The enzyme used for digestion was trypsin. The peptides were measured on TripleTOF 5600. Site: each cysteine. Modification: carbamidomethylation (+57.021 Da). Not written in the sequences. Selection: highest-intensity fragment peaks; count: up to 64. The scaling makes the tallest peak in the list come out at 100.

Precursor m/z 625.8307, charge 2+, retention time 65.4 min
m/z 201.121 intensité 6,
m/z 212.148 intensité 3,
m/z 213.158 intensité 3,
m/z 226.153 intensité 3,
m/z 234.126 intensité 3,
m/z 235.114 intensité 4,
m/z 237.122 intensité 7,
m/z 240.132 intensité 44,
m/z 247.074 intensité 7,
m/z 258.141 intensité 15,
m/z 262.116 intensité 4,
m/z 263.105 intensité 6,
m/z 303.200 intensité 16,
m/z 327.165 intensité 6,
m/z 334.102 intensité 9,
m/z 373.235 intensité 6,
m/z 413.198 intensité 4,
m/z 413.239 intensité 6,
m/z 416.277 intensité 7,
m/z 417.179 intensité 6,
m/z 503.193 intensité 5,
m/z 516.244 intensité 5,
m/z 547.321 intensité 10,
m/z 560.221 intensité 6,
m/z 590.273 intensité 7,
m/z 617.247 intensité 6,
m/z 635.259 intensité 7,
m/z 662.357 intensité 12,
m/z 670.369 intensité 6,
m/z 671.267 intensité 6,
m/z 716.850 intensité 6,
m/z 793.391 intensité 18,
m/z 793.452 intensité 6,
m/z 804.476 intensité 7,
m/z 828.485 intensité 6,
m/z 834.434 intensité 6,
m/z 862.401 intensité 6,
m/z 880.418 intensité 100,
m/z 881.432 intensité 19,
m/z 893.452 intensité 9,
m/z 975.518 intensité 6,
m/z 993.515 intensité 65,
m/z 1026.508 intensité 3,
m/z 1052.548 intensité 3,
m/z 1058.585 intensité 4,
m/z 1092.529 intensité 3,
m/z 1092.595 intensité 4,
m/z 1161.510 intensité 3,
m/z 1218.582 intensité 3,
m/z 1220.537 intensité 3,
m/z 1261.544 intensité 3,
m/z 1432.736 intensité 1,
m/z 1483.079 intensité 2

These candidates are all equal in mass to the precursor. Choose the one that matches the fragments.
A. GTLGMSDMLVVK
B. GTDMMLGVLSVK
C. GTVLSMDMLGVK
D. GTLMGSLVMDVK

C, peptide GTVLSMDMLGVK.

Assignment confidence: confident, 99%
Assigned peaks:
int. TV 201.121
int. VL 213.158
b3-H2O 240.132
int. MD 247.074
b3 258.141
y3 303.200
int. SMD 334.102
y4 416.277
int. DMLG 417.179
y5 547.321
y6 662.357
y7 793.391
y8-H2O 862.401
y8 880.418
y9-H2O 975.518
y9 993.515
y10 1092.595